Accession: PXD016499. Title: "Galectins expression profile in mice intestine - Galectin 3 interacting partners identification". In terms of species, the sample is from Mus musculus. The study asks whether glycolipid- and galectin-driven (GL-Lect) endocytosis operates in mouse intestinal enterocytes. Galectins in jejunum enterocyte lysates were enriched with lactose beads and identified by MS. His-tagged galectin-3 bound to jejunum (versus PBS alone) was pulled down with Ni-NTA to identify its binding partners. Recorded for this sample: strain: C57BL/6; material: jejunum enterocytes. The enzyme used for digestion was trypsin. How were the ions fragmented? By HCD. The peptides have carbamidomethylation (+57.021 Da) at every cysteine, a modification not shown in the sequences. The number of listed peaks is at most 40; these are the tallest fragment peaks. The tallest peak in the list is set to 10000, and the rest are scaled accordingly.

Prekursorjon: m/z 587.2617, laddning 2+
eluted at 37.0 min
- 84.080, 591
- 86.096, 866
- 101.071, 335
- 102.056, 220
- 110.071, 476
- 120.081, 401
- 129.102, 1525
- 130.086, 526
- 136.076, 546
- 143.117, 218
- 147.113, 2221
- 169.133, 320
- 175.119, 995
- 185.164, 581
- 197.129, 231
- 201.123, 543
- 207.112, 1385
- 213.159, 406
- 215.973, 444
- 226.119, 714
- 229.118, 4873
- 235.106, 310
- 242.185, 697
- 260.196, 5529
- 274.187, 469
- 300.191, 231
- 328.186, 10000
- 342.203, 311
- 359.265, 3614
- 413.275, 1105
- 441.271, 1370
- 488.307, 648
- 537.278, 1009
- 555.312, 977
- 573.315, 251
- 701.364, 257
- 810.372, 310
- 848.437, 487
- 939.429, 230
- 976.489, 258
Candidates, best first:
- SFEGSNYDVR (strong, 90%)
Modifications: none; Formula: C50H72N14O19; Calculated monoisotopic mass: 1172.5098 Da; Error: -0.8 ppm; Explained intensity: 10%; Bond coverage: 4 of 9; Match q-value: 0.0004; Protein's organism: Mus musculus; Measured neutral mass: 1172.509 Da
Peak assignments:
m/z 175.12: y1
m/z 274.19: y2
m/z 810.37: y7
m/z 235.11: b2
m/z 207.11: a2
m/z 102.06: Imm-E
m/z 120.08: Imm-F
m/z 136.08: Imm-Y